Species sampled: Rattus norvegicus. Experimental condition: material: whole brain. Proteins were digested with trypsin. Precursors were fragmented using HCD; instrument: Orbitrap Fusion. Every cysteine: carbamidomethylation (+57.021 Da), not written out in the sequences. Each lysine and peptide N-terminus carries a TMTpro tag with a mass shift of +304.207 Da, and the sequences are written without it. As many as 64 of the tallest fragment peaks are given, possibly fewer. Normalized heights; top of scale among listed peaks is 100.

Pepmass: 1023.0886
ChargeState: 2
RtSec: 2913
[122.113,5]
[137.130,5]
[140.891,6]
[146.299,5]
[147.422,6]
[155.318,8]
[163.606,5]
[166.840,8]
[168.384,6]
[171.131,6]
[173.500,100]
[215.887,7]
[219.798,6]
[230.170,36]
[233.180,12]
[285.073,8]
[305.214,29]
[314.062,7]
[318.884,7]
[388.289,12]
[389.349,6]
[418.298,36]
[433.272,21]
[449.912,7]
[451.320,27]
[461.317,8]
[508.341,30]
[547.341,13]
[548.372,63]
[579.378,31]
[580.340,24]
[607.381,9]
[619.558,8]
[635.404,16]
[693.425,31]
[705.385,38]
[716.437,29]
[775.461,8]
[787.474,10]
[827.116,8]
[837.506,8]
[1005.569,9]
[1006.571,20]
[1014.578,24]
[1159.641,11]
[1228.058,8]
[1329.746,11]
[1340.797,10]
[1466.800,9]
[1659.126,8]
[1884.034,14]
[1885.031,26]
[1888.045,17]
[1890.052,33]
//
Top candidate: REDLLNNVAHAGK (very high, 99%)
Precursor mass error: -2.4 ppm | Share of listed intensity explained: 29% | Cleavages seen: 8 of 12 | Protein's organism: Rattus norvegicus | Measured neutral mass: 2044.163 Da | Residues the ladder does not order: E2-D3, L4-N7
Fragment assignments:
305.214 intact tag
451.320 y1
461.317 b1
508.341 y2
579.378 y3
705.385 b3
716.437 y4
787.474 y5
1014.578 p-NH3++
1159.641 b7
1329.746 b9
1340.797 y10
1466.800 b10